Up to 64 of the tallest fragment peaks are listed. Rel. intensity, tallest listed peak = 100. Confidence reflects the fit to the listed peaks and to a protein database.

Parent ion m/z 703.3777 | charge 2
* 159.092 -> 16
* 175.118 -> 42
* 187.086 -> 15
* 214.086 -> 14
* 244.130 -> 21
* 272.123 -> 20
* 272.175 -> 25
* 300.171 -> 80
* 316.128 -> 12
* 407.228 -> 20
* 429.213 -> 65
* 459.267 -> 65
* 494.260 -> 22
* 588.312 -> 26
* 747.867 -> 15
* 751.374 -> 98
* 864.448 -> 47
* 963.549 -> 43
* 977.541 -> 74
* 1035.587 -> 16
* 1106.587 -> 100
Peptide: IWELIYEGVQR
Estimated probability: 99%
Other possibilities: -
PTMs: none; Molecular formula: C66H100N16O18; Monoisotopic mass: 1404.7402 Da; Precursor mass error: +0.5 ppm; Intensity explained: 78%; Neutral mass: 1404.741 Da; Stretches of unproven order: I1-W2, G8-Q10
Fragment matches:
| m/z | ion |
|---|---|
| 175.118 | y1 |
| 459.267 | y4 |
| 588.312 | y5 |
| 751.374 | y6 |
| 864.448 | y7 |
| 977.541 | y8 |
| 1106.587 | y9 |
| 300.171 | b2 |
| 429.213 | b3 |
| 272.175 | a2 |
| 316.128 | WE internal |
| 159.092 | immonium W |

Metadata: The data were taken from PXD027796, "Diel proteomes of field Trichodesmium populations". Field populations of the nitrogen-fixing cyanobacterium Trichodesmium were sampled over a diel cycle in the subtropical Atlantic to follow day-night oscillations of the proteome. Colonies were collected in biological triplicate at several time points, and the study asks how photosynthesis and nitrogen fixation can occur together during the day. Hand-picked colonies rinsed in filtered seawater, collected on 0.2 µm filters and flash frozen; SDS protein extraction, tube-gel trypsin digestion; 4 h C18 nanoLC gradient on a Q Exactive HF, MS1 m/z 380-1280, data-dependent acquisition. Experimental condition: organism: Trichodesmium; material: colonies of mixed morphology; setting: open ocean surface, subtropical Atlantic; extract: SDS protein extract, tryptic digest. The digestion used trypsin. Source instrument: Q Exactive HF.